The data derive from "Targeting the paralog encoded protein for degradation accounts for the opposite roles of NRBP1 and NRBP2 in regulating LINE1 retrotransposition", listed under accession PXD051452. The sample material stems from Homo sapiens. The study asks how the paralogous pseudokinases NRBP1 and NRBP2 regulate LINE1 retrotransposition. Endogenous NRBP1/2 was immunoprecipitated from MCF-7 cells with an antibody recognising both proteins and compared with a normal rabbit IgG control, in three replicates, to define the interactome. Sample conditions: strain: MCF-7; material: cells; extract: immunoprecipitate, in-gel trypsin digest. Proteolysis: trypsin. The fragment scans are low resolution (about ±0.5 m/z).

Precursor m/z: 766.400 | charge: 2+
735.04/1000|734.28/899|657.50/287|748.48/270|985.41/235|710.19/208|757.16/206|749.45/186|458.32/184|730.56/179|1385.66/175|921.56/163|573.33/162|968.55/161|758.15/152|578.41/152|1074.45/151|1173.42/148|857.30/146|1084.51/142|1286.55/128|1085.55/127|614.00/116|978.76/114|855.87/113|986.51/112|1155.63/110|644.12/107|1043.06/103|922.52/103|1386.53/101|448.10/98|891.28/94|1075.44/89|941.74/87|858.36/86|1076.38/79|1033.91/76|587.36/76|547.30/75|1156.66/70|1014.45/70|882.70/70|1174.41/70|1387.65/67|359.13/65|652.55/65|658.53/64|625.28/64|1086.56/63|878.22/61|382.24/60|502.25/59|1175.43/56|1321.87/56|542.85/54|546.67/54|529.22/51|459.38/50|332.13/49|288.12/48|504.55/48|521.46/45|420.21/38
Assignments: 288.12 is b3-18, 448.10 is b5, 458.32 is y4, 459.38 is y4 M+1, 529.22 is b6-18, 542.85 is y9^2+, 547.30 is b6, 573.33 is y5, 578.41 is y10^2+, 614.00 is y11^2+, 657.50 is y12^2+, 757.16 is precursor-18^2+, 857.30 is y7, 858.36 is y7 M+1, 985.41 is y8, 986.51 is y8 M+1, 1074.45 is b10, 1075.44 is b10 M+1, 1084.51 is y9, 1155.63 is y10, 1156.66 is y10 M+1, 1173.42 is b11, 1174.41 is b11 M+1, 1286.55 is b12, 1385.66 is b13, 1386.53 is b13 M+1
Putative peptide: AFSAAVQM[Oxidation]HDVLVK [confident]
Formula: C68H110N18O20S; Explained intensity: 38%; Cleavages seen: 11 of 13; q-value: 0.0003; Source protein: Transformation/transcription domain-associated protein (TRRAP, Q9Y4A5); Species: Homo sapiens; Neutral mass: 1530.785 Da